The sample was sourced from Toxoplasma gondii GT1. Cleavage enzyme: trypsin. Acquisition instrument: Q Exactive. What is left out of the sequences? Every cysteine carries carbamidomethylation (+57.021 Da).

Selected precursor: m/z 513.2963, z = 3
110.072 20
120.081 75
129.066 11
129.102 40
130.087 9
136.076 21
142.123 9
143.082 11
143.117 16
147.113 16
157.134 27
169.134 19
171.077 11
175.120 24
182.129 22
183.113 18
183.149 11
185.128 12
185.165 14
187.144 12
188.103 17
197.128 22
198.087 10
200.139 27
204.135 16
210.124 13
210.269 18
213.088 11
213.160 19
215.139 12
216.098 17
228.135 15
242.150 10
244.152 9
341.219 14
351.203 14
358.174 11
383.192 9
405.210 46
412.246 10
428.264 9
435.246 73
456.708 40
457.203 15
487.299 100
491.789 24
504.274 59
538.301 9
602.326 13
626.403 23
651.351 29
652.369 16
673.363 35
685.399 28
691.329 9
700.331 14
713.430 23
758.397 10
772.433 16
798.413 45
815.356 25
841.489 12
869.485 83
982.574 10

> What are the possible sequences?
NTQLVLPVADPSKR
Certainty: near certain
Not ruled out: nothing close

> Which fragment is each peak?
y1: 175.120
a2: 188.103
b2-H2O: 198.087
b2: 216.098
y4 2+: 244.152
int QLV: 341.219
int PVAD: 383.192
y8 2+: 435.246
y4: 487.299
y9 2+: 491.789
b5-H2O: 538.301
y5: 602.326
b6-NH3: 652.369
y6: 673.363
y7: 772.433
y8: 869.485
y9: 982.574

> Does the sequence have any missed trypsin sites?
1, on the C-terminal side of K13.